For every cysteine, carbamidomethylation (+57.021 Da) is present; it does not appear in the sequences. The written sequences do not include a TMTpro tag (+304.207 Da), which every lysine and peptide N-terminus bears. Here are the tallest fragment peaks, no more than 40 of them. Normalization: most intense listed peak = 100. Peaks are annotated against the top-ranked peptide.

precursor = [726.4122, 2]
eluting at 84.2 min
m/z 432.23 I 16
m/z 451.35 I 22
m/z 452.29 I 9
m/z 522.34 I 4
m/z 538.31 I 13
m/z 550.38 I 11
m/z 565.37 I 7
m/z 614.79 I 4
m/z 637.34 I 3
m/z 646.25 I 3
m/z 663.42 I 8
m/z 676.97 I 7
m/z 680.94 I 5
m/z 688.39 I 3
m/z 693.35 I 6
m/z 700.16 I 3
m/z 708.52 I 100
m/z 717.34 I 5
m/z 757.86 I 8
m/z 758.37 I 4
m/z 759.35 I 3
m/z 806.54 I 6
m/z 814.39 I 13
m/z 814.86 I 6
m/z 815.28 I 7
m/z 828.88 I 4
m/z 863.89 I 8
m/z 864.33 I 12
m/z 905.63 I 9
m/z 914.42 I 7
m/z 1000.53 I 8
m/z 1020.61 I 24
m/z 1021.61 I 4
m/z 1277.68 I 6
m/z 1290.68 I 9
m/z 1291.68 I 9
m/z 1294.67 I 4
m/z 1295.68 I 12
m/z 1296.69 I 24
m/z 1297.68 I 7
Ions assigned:
mz,ion
432.23,y_3
452.29,b_1
565.37,b_2
646.25,y_5
693.35,b_3
717.34,precursor-H2O++
806.54,b_4
905.63,b_5
1000.53,y_8
1020.61,b_6
1021.61,b_6 isotope
1277.68,b_8
Suggested sequence: FLQLVDQER
Assignment confidence: almost certain
Modified residues: only the fixed ones
Calculated monoisotopic mass: 1450.8105 Da
Precursor mass error: -0.4 ppm
Explained intensity: 24%
From protein: methylmalonate-semialdehyde dehydrogenase (CoA acylating) (KY5_7614, A0A291QM61)
Organism: Streptomyces formicae
Measured neutral mass: 1450.810 Da
Order not shown by the fragments: Q7-E8

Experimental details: Organism of origin: Streptomyces formicae. Sample details: material: whole-cell biomass; medium: SFM agar; time: 5 days growth. Enzyme used for proteolysis: trypsin. Which instrument and fragmentation? Orbitrap Eclipse and CID. The fragment scans are low resolution (about ±0.5 m/z).